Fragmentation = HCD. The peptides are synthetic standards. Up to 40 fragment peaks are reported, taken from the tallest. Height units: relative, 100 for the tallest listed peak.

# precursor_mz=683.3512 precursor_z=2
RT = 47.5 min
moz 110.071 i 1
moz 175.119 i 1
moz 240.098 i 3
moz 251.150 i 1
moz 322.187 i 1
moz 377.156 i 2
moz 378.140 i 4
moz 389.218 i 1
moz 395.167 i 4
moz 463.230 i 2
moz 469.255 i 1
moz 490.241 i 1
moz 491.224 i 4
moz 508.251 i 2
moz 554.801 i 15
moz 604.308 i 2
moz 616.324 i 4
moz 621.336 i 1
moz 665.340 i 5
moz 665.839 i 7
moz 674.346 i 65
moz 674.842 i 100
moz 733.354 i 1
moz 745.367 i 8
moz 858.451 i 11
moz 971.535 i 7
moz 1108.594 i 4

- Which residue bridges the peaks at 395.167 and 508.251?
  With a residue mass of 113.084, leucine or isoleucine (L/I) matches the gap of 113.084.

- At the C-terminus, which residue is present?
  That is arginine (R).

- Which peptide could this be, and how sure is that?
  QEHLIEFFFR (99%)

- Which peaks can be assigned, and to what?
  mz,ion
110.071,imm H
175.119,y1
240.098,b2-H2O
251.150,int(HL)
322.187,y2
377.156,b3-H2O
378.140,b3-NH3
395.167,b3
469.255,y3
490.241,b4-H2O
491.224,b4-NH3
508.251,b4
554.801,y8²⁺
604.308,b5-NH3
616.324,y4
621.336,b5
674.346,parent-H2O²⁺
674.842,parent-NH3²⁺
733.354,b6-NH3
745.367,y5
858.451,y6
971.535,y7
1108.594,y8

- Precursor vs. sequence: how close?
  theoretical_mz=683.3511; error=+0.1 ppm.

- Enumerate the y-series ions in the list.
  y1, y2, y3, y4, y5, y6, y7 and y8.

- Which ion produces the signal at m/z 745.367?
  mz=745.367; ion=y5; description=the last 5 residues (EFFFR), charge 1+

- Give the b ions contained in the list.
  b3, b4 and b5.